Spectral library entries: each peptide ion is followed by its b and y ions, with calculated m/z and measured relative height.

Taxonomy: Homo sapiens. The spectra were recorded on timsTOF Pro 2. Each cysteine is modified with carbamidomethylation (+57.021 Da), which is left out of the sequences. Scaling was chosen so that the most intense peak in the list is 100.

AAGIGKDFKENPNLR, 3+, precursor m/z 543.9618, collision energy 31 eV
288.203 32 y2
402.246 56 y3
499.299 60 y4
509.277 47 y8 2+
566.293 30 b11 2+
566.791 45 y9 2+
613.330 100 b7
613.342 39 y5
630.838 44 y10 2+
659.349 89 y11 2+
742.384 22 y6
744.402 9 y13 2+
760.399 21 b8
779.920 24 y14 2+
870.479 22 y7
888.494 9 b9
1017.536 21 b10
1017.548 20 y8
1132.575 43 y9
1260.670 9 y10
1317.691 35 y11
1487.797 32 y13

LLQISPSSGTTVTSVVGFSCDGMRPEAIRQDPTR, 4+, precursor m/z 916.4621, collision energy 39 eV
227.175 57 b2
355.234 70 b3
373.219 73 y3
468.318 40 b4
478.767 51 y8 2+
488.246 100 y4
555.350 70 b5
616.305 46 y5
763.896 11 y13 2+
1240.094 11 y22 2+
1241.109 43 b24 2+

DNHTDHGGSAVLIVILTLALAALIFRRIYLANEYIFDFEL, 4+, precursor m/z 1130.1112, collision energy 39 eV
408.213 46 y3
496.694 94 b10 2+
546.229 100 b11 2+
602.771 65 b12 2+
659.313 33 b13 2+
670.308 15 y5
708.847 84 b14 2+
765.389 27 b15 2+
783.392 47 y6
946.456 30 y7
1056.576 32 b21 2+
1091.450 38 b11
1092.095 43 b22 2+
1203.646 67 y19 2+
1204.534 46 b12
1239.165 73 y20 2+
1317.618 16 b13
1331.226 29 y22 2+
1387.768 43 y23 2+
1438.292 42 y24 2+
1494.833 38 y25 2+
1529.771 27 b15
1551.375 34 y26 2+

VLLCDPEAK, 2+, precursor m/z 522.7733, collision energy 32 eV
218.150 9 y2
347.193 58 y3
444.245 100 y4
719.303 41 y6
832.387 29 y7
945.471 22 y8

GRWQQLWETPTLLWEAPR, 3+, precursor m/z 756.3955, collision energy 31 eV
272.172 13 y2
328.667 54 b5 2+
329.669 100 y5 2+
385.209 40 b6 2+
386.211 42 y6 2+
472.251 34 y4
478.248 48 b7 2+
528.268 13 b4
541.803 90 y9 2+
542.770 30 b8 2+
592.327 60 y10 2+
593.294 87 b9 2+
641.820 26 b10 2+
656.326 27 b5
658.331 79 y5
692.344 63 b11 2+
748.886 62 b12 2+
749.888 23 y12 2+
769.410 25 b6
771.415 72 y6
805.428 27 b13 2+
806.430 51 y13 2+
884.499 46 y7
934.489 63 y15 2+
955.490 44 b7
985.547 40 y8
998.507 25 b16 2+
1027.528 22 y16 2+
1082.599 29 y9
1084.532 46 b8
1183.647 12 y10
1185.580 25 b9
1312.690 25 y11
1496.765 22 b12
1498.769 22 y12
1609.849 12 b13

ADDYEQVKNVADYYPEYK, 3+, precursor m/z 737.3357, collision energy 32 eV
310.176 33 y2
475.217 100 b8 2+
699.335 37 y5
862.398 60 y6
977.425 73 y7
1012.468 59 y16 2+
1488.737 13 y12

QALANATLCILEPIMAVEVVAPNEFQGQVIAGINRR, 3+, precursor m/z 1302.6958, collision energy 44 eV
498.267 14 b5
849.955 21 y15 2+
935.008 100 y17 2+
1169.635 13 b11
1199.637 60 y22 2+
1211.697 51 y11
1298.677 13 b12
1304.705 95 y24 2+
1369.226 60 y25 2+
1425.768 66 y26 2+
1562.326 68 y28 2+
1618.868 39 y29 2+

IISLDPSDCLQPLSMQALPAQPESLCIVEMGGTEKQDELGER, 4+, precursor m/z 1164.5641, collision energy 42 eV
227.175 15 b2
542.318 58 b5
1114.545 15 b10
1140.528 65 y20 2+
1189.054 14 y21 2+
1242.604 23 b11
1253.083 100 y22 2+
1337.128 80 y24 2+
1339.656 54 b12
1393.670 62 y25 2+
1429.189 37 y26 2+
1452.740 14 b13

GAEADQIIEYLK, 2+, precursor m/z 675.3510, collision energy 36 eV
258.108 52 b3
260.197 56 y2
329.146 26 b4
423.260 13 y3
444.173 100 b5
552.303 45 y4
572.231 25 b6
665.387 58 y5
685.315 48 b7
778.471 12 y6
906.529 33 y7
1021.556 36 y8
1092.594 25 y9
1221.636 74 y10